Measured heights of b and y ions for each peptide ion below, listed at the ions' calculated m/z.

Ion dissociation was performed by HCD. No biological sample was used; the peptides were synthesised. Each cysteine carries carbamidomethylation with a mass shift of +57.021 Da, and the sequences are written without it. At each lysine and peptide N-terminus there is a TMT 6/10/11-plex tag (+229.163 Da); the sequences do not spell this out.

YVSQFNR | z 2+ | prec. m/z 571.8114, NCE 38
m=175.119 h=1000 y(1) | m=289.162 h=110 y(2) |
m=393.234 h=680 b(1) | m=436.230 h=90 y(3) |
m=492.302 h=550 b(2) | m=564.289 h=70 y(4) |
m=579.334 h=410 b(3) | m=651.321 h=290 y(5) |
m=707.393 h=660 b(4) | m=750.389 h=360 y(6) |
m=854.461 h=200 b(5) | m=968.504 h=210 b(6)

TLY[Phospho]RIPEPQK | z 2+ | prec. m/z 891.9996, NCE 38
m=331.218 h=190 b(1) | m=376.276 h=600 y(1) |
m=504.334 h=60 y(2) | m=548.837 h=30 y(7)^2 |
m=591.810 h=30 b(7)^2 | m=601.387 h=1000 y(3) |
m=670.352 h=30 y(8)^2 | m=687.332 h=50 b(3) |
m=704.365 h=100 b(9)^2 | m=726.894 h=20 y(9)^2 |
m=730.430 h=50 y(4) | m=827.482 h=540 y(5) |
m=940.567 h=110 y(6) | m=956.517 h=90 b(5) |
m=1096.668 h=40 y(7) | m=1182.612 h=260 b(7) |
m=1407.724 h=60 b(9) | m=1452.781 h=40 y(9)

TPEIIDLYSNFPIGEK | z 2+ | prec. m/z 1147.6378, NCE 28
m=331.218 h=950 b(1) | m=376.276 h=470 y(1) |
m=505.318 h=100 y(2) | m=557.313 h=210 b(3) |
m=562.340 h=530 y(3) | m=670.397 h=340 b(4) |
m=772.477 h=1000 y(5) | m=783.481 h=350 b(5) |
m=898.508 h=850 b(6) | m=919.545 h=240 y(6) |
m=982.533 h=330 y(15)^2 | m=1011.592 h=350 b(7) |
m=1033.588 h=190 y(7) | m=1120.620 h=440 y(8) |
m=1174.656 h=260 b(8) | m=1261.688 h=90 b(9) |
m=1283.683 h=310 y(9) | m=1375.731 h=110 b(10) |
m=1396.767 h=480 y(10) | m=1511.794 h=260 y(11) |
m=1522.799 h=310 b(11) | m=1624.878 h=110 y(12) |
m=1919.000 h=50 b(15) | m=1964.058 h=110 y(15)

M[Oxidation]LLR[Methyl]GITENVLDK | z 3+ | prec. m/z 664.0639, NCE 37
m=376.276 h=1000 y(1) | m=490.290 h=50 b(2) |
m=491.303 h=630 y(2) | m=587.347 h=130 b(8)^2 |
m=603.374 h=100 b(3) | m=604.387 h=980 y(3) |
m=644.368 h=150 b(9)^2 | m=693.902 h=50 b(10)^2 |
m=694.409 h=110 y(10)^2 | m=703.455 h=160 y(4) |
m=750.445 h=60 b(11)^2 | m=750.951 h=110 y(11)^2 |
m=807.493 h=140 y(12)^2 | m=817.498 h=220 y(5) |
m=946.541 h=100 y(6) | m=1047.588 h=70 y(7) |
m=1173.686 h=40 b(8) | m=1217.694 h=60 y(9)

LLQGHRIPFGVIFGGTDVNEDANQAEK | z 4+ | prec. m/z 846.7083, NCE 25
m=352.711 h=71 y(4)^2 | m=376.276 h=643 y(1) |
m=409.732 h=143 y(5)^2 | m=505.318 h=929 y(2) |
m=524.335 h=143 b(7)^2 | m=576.355 h=1000 y(3) |
m=680.053 h=357 b(17)^3 | m=704.414 h=357 y(4) |
m=713.076 h=71 b(18)^3 | m=724.440 h=214 b(11)^2 |
m=751.090 h=143 b(19)^3 | m=780.982 h=428 b(12)^2 |
m=794.104 h=286 b(20)^3 | m=818.457 h=428 y(5) |
m=832.446 h=500 b(21)^3 | m=854.517 h=286 b(13)^2 |
m=856.125 h=214 b(22)^3 | m=889.494 h=214 y(6) |
m=894.140 h=214 b(23)^3 | m=911.538 h=71 b(15)^2 |
m=936.826 h=500 b(24)^3 | m=960.505 h=214 b(25)^3 |
m=1003.519 h=71 b(26)^3 | m=1004.521 h=286 y(7) |
m=1019.575 h=571 b(17)^2 | m=1069.110 h=428 b(18)^2 |
m=1126.131 h=214 b(19)^2 | m=1133.564 h=71 y(8) |
m=1190.652 h=214 b(20)^2 | m=1247.607 h=143 y(9) |
m=1248.166 h=143 b(21)^2 | m=1283.684 h=143 b(22)^2 |
m=1340.706 h=71 b(23)^2

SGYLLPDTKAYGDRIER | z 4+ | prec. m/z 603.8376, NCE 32
m=175.119 h=200 y(1) | m=287.177 h=280 y(4)^2 |
m=374.224 h=40 b(2) | m=479.939 h=1000 y(10)^3 |
m=537.287 h=320 b(3) | m=550.632 h=400 y(12)^3 |
m=588.326 h=80 y(13)^3 | m=650.371 h=360 b(4) |
m=746.744 h=80 b(16)^3 | m=763.455 h=80 b(5) |
m=825.444 h=200 y(12)^2 | m=975.535 h=40 b(7)

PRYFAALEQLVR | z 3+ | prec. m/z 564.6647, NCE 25
m=175.119 h=880 y(1) | m=242.166 h=230 b(2)^2 |
m=274.187 h=90 y(2) | m=379.232 h=160 y(6)^2 |
m=387.271 h=120 y(3) | m=397.232 h=190 b(4)^2 |
m=414.751 h=100 y(7)^2 | m=432.750 h=300 b(5)^2 |
m=468.269 h=370 b(6)^2 | m=515.330 h=680 y(4) |
m=524.811 h=620 b(7)^2 | m=589.332 h=1000 b(8)^2 |
m=644.373 h=600 y(5) | m=653.361 h=590 b(9)^2 |
m=709.903 h=890 b(10)^2 | m=757.457 h=220 y(6) |
m=759.438 h=560 b(11)^2 | m=828.494 h=220 y(7)

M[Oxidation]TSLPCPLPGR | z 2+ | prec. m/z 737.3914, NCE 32
m=175.119 h=460 y(1) | m=232.140 h=60 y(2) |
m=329.193 h=540 y(3) | m=377.206 h=260 b(1) |
m=539.330 h=280 y(5) | m=565.285 h=180 b(3) |
m=678.369 h=470 b(4) | m=699.361 h=60 y(6) |
m=796.413 h=1000 y(7) | m=909.497 h=200 y(8) |
m=935.453 h=200 b(6) | m=996.530 h=820 y(9) |
m=1097.577 h=390 y(10) | m=1145.590 h=110 b(8)

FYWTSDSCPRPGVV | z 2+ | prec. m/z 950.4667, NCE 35
m=217.155 h=30 y(2) | m=371.229 h=240 y(4) |
m=377.239 h=810 b(1) | m=527.330 h=10 y(5) |
m=540.302 h=610 b(2) | m=624.383 h=210 y(6) |
m=726.381 h=240 b(3) | m=765.356 h=180 b(10)^2 |
m=784.413 h=90 y(7) | m=827.429 h=150 b(4) |
m=842.393 h=30 b(12)^2 | m=871.445 h=1000 y(8) |
m=891.927 h=40 b(13)^2 | m=914.461 h=50 b(5) |
m=986.472 h=50 y(9) | m=1029.488 h=400 b(6) |
m=1073.504 h=170 y(10) | m=1116.520 h=70 b(7) |
m=1174.552 h=260 y(11) | m=1276.551 h=90 b(8) |
m=1360.631 h=290 y(12) | m=1523.695 h=250 y(13)